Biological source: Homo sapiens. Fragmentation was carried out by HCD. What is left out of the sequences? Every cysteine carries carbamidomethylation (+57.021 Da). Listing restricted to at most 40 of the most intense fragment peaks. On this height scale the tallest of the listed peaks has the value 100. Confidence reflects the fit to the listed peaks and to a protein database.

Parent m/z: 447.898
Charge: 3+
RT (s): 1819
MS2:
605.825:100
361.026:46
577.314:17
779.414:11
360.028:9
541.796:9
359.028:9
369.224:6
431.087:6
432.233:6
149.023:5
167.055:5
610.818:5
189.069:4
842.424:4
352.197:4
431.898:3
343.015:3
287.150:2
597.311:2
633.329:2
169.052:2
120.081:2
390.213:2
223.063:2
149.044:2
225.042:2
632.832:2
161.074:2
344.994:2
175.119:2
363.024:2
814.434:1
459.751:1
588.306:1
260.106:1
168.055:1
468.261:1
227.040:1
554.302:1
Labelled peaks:
  175.12 y1
  369.22 y3
  554.30 y5
  779.41 y8
  390.21 y8(2+)
  468.26 y9(2+)
  541.80 y10(2+)
  577.31 y11(2+)
  605.83 y12(2+)
  189.07 b2
  260.11 b3
  352.20 y3-NH3
  459.75 y9-NH3(2+)
  597.31 y12-NH3(2+)
  161.07 a2
  432.23 GAFR internal
  120.08 imm. F
Suggested sequence: MGAFRPGAGQPPR 99%
Mods: none | Molecular formula: C58H92N20O15S | Backbone bonds with an ion: 8 of 12 | From protein: Small muscular protein (SMPX, Q9UHP9) | Location: 22-34 | Protein's organism: Homo sapiens | Observed mass: 1340.672 Da | Order taken from the database: P6-A8, G9-Q10